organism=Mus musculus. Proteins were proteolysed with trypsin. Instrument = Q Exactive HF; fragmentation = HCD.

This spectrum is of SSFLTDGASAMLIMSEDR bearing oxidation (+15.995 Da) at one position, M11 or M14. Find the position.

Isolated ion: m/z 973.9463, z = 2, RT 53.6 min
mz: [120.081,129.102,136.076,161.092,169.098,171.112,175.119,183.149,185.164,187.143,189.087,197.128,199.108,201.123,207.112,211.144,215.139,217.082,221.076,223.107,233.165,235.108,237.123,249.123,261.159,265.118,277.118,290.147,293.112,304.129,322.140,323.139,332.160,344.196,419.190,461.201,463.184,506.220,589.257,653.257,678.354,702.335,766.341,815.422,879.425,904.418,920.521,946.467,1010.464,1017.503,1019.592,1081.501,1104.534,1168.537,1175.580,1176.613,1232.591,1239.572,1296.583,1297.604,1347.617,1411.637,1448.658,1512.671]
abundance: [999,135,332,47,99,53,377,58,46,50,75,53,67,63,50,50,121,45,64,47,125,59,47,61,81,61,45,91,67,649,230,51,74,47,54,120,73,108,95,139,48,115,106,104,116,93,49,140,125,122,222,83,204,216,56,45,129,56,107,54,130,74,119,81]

M14 bears the modification, and the peptide is SSFLTDGASAMLIM[Oxidation]SEDR. y5 at 653.257, y6 at 766.341 and y7 at 879.425 can be explained by M14 but not by M11.

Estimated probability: 0.99
Explained peaks: 175.12 y1, 290.15 y2, 419.19 y3, 506.22 y4, 653.26 y5, 766.34 y6, 879.43 y7, 1010.46 y8, 1081.50 y9, 1168.54 y10, 1239.57 y11, 1296.58 y12, 1512.67 y14, 322.14 b3, 589.26 y5-CH4SO, 815.42 y7-CH4SO, 946.47 y8-CH4SO, 1017.50 y9-CH4SO, 1104.53 y10-CH4SO, 1175.58 y11-CH4SO, 1232.59 y12-CH4SO, 1347.62 y13-CH4SO, 304.13 b3-H2O, 187.14 internal LT-CO, 189.09 internal TD-CO, 197.13 internal LT-H2O, 207.11 internal SF-CO, 215.14 internal LT, 217.08 internal TD, 233.17 internal FL-CO, 235.11 internal SF, 261.16 internal FL, 120.08 Imm-F